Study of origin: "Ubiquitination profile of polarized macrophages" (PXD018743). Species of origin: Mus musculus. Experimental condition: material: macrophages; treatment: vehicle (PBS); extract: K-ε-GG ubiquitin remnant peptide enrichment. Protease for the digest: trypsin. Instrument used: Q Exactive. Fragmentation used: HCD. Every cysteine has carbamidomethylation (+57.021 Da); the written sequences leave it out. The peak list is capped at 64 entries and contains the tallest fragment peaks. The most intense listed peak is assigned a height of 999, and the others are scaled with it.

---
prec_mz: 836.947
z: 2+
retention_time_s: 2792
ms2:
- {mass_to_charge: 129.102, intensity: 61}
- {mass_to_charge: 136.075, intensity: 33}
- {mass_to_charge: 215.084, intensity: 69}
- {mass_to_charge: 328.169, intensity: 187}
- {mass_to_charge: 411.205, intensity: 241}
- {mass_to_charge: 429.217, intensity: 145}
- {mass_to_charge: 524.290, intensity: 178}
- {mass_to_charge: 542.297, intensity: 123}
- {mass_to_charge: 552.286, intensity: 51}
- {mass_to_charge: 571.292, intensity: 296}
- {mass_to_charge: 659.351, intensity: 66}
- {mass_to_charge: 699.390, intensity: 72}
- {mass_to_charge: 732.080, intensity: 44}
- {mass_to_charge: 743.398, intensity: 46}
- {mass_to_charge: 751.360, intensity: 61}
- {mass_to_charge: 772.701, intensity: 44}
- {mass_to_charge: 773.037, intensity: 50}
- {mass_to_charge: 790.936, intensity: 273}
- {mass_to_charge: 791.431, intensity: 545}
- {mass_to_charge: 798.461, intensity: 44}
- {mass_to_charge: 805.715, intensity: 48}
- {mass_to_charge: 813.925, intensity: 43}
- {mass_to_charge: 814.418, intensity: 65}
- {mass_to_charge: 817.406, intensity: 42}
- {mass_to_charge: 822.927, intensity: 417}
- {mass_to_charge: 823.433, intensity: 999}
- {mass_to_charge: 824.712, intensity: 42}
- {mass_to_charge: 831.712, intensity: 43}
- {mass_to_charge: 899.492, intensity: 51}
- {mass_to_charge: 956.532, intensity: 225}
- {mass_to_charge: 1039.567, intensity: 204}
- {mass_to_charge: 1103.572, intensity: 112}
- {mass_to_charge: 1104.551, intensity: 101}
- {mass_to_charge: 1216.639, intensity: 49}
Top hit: not identified